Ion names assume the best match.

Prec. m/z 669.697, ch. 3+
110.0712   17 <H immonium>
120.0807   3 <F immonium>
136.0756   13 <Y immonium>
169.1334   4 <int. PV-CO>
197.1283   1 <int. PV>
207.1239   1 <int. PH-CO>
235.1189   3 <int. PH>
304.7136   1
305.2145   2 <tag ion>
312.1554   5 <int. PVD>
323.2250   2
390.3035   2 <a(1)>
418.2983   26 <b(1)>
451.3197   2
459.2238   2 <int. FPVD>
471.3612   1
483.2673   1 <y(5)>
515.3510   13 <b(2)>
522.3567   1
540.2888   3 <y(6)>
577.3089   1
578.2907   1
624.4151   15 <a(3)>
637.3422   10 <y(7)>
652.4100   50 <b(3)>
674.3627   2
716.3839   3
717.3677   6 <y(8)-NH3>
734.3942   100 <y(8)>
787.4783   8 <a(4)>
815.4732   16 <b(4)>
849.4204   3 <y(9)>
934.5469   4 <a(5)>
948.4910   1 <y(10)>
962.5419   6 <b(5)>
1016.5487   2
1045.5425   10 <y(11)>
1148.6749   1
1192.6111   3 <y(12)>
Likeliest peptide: [+304.2071]-LPHYFPVDPPGPGGPR 0.99
Modifications: a TMTpro tag on the N-terminus
Bonds covered: 11 of 15
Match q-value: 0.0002
Protein match: Mono-ADP ribosylhydrolase 1 (Macrod1, A0A8I6AN55)
Residues: 316-331
Taxon: Rattus norvegicus
Order not fixed by the main ion series: P12-R16

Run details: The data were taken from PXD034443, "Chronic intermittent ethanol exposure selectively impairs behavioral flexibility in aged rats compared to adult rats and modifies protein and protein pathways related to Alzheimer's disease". The sample analysed here came from Rattus norvegicus. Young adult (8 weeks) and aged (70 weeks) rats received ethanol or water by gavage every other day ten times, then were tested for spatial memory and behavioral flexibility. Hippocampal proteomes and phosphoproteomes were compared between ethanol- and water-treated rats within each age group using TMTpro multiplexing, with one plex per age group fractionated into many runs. The digestion used trypsin. For these measurements the instrument was Q Exactive HF.